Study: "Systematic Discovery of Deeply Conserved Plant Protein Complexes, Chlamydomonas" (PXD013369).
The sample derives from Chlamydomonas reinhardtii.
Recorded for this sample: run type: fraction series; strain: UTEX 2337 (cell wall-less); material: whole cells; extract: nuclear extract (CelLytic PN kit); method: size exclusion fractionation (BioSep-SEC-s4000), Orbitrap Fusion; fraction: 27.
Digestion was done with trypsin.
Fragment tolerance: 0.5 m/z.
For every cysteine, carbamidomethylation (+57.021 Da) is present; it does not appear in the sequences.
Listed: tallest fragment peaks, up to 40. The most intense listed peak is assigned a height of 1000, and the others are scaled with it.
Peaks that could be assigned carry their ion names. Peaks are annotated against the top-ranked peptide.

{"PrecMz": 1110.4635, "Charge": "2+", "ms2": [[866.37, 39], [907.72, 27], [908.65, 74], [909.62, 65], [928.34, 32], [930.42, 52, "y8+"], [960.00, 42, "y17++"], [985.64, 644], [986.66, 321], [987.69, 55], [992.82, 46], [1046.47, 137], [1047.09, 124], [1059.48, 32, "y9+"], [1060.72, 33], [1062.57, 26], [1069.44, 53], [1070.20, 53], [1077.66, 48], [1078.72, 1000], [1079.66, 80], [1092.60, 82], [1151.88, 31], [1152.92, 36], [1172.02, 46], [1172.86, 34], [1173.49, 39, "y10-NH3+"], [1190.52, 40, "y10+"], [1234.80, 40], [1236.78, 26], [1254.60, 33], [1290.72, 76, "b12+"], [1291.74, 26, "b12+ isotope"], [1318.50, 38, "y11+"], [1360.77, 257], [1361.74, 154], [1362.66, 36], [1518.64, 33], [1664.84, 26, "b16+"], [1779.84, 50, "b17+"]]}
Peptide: TAETGLEAEKMEGGMEDM(ox)M(ox)K
ID confidence: 65%
Other possibilities: TAETGLEAEKMEGGM(ox)EDM(ox)MK, 10%; TAETGLEAEKMEGGM(ox)EDMM(ox)K, 10%
Neutral mass: 2218.912 Da